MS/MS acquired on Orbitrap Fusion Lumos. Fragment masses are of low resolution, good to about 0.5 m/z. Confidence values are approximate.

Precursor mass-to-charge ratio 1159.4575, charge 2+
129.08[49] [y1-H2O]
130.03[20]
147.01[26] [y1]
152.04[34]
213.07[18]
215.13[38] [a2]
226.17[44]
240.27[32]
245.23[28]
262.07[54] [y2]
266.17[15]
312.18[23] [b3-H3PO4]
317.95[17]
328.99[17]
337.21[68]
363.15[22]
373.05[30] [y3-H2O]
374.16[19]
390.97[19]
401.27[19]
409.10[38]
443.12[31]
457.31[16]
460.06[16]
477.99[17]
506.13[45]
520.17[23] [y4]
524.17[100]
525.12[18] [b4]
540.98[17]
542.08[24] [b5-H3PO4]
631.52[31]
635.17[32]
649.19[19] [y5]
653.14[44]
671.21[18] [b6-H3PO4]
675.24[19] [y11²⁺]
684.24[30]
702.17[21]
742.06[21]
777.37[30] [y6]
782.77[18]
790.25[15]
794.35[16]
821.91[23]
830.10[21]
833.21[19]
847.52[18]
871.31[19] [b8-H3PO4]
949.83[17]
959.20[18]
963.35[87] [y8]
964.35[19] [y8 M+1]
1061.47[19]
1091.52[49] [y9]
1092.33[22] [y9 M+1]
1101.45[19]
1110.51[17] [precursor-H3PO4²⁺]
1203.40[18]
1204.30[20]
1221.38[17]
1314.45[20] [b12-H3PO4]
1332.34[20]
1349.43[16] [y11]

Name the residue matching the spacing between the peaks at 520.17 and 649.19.
gap=129.02; residue=glutamate (E); residue mass=129.04

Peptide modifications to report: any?
Yes, modified as follows: phosphorylation on S3.

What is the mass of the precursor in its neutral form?
It comes to 2316.900 Da, via (m/z − 1.00728) × 2.

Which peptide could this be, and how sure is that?
1. EIS[+79.9663]DDEAEEEKGEKEEEDK - 0.99

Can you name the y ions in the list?
y1, y2, y4, y5, y6, y8, y9 and y11.

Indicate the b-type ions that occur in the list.
b4.